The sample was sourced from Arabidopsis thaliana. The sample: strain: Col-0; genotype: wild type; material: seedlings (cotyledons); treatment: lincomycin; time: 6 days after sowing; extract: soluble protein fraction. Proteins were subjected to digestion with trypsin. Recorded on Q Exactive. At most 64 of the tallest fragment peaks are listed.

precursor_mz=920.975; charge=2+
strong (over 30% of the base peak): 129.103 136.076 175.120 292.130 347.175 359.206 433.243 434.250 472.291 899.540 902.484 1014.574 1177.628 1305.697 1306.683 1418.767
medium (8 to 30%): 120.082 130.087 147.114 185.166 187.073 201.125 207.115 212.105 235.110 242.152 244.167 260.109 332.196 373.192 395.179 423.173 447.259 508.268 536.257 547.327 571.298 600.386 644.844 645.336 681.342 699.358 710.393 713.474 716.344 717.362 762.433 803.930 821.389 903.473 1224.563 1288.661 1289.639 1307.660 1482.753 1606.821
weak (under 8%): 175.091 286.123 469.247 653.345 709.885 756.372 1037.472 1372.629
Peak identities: imm. Y 136.076, y1 175.120, internal GE 187.073, a2 207.115, b2 235.110, internal LQ 242.152, internal AGM 260.109, b3 292.130, y3 359.206, internal MLQ 373.192, a4 395.179, b4 423.173, y4 472.291, b5 536.257, y5 600.386, y11-NH3 2+ 644.844, y11 2+ 653.345, y12 2+ 709.885, y12 2+ isotope 710.393, y6 713.474, y14 2+ 803.930, y8 899.540, y9 1014.574, y10 1177.628, y11-NH3 1288.661, y11 1305.697, y12 1418.767, b13 1482.753, y14 1606.821
Likeliest peptide: YAGMLQYDGELKLPSR (confident)
Mods: none
Backbone bonds with an ion: 12 of 15
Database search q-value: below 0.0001